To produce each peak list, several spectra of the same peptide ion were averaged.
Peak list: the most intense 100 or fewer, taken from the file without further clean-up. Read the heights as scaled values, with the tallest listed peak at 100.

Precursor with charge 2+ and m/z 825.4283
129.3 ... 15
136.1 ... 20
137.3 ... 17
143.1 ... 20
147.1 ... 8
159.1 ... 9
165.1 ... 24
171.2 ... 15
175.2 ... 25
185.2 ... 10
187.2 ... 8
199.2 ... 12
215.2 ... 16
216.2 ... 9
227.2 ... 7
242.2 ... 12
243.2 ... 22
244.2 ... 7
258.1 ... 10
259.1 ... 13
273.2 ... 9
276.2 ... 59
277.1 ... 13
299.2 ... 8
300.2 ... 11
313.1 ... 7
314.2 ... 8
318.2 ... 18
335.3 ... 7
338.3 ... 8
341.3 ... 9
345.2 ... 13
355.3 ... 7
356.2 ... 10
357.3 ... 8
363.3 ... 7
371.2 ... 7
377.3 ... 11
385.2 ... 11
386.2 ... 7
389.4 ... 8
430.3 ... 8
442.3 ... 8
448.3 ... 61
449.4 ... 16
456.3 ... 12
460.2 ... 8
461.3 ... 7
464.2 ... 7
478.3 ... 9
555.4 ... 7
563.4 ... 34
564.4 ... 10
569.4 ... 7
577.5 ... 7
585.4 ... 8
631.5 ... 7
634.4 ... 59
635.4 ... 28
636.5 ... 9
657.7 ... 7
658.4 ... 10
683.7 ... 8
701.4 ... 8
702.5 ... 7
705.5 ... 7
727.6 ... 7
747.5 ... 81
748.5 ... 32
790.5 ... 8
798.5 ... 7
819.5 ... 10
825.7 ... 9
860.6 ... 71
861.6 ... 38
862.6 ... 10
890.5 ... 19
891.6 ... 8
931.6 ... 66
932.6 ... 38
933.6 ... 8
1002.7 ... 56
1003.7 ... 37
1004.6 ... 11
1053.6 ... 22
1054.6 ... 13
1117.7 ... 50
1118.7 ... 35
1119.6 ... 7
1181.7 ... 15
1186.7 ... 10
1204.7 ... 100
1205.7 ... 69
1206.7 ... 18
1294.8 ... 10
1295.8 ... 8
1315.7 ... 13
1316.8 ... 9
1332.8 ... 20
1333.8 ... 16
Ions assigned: 175.2 y1, 276.2 y2, 377.3 y3, 448.3 y4, 563.4 y5, 634.4 y6, 747.5 y7, 860.6 y8, 931.6 y9, 1002.7 y10, 1117.7 y11, 1204.7 y12, 1332.8 y13, 171.2 b2, 318.2 b3, 790.5 b8, 430.3 y4-H2O, 1186.7 y12-H2O, 1315.7 y13-NH3, 300.2 b3-H2O, 631.5 b6-NH3, 701.4 b7-H2O, 449.4 y4 iso1, 564.4 y5 iso1, 635.4 y6 iso1, 748.5 y7 iso1, 861.6 y8 iso1, 932.6 y9 iso1, 1003.7 y10 iso1, 1118.7 y11 iso1, 1205.7 y12 iso1, 1316.8 y13-NH3 iso1, 1333.8 y13 iso1
Top candidate: GLFQSDAALLADATTR
Posterior probability: 0.99
PTMs: none
Chemical formula: C71H116N20O25
Calculated mass: 1648.8420 Da
Intensity explained: 62%
Order not shown by the fragments: G1-L2

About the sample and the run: Source species: Zea mays. Fragmentation used: HCD. Fragment masses are of low resolution, good to about 0.5 m/z.